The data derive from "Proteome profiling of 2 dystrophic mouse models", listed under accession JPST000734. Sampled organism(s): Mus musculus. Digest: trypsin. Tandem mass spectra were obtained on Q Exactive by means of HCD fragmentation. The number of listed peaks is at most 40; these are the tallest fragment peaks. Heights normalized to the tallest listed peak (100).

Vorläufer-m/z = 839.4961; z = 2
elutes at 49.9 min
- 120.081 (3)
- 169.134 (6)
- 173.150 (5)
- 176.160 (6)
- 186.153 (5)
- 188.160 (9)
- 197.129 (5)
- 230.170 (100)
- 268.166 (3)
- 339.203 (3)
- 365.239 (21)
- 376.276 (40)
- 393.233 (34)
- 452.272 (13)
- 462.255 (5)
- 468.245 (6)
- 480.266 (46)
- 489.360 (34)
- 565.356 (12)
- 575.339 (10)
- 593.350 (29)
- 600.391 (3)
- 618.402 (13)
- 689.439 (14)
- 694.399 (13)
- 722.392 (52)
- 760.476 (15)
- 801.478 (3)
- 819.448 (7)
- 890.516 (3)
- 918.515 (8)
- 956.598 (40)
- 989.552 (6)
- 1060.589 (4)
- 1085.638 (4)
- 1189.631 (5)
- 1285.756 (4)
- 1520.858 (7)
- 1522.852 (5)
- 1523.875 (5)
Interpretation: [TMT6plex]-YSLEPVAAELK[TMT6plex] [0.99]
Mods: a TMT 6/10/11-plex tag on the N-terminus and a TMT 6/10/11-plex tag on K11
Explained intensity: 92%
Taxon: Mus musculus
Order not shown by the fragments: none
Labelled peaks:
| m/z | ion |
|---|---|
| 169.134 | int. PV-28 |
| 197.129 | int. PV |
| 230.170 | whole tag |
| 268.166 | int. PVA |
| 339.203 | int. PVAA |
| 365.239 | a1 |
| 376.276 | y1 |
| 393.233 | b1 |
| 452.272 | a2 |
| 462.255 | b2-18 |
| 468.245 | int. PVAAE |
| 480.266 | b2 |
| 489.360 | y2 |
| 565.356 | a3 |
| 575.339 | b3-18 |
| 593.350 | b3 |
| 600.391 | y3-18 |
| 618.402 | y3 |
| 689.439 | y4 |
| 694.399 | a4 |
| 722.392 | b4 |
| 760.476 | y5 |
| 819.448 | b5 |
| 890.516 | a6 |
| 918.515 | b6 |
| 956.598 | y7 |
| 989.552 | b7 |
| 1060.589 | b8 |
| 1085.638 | y8 |
| 1189.631 | b9 |
| 1285.756 | y10 |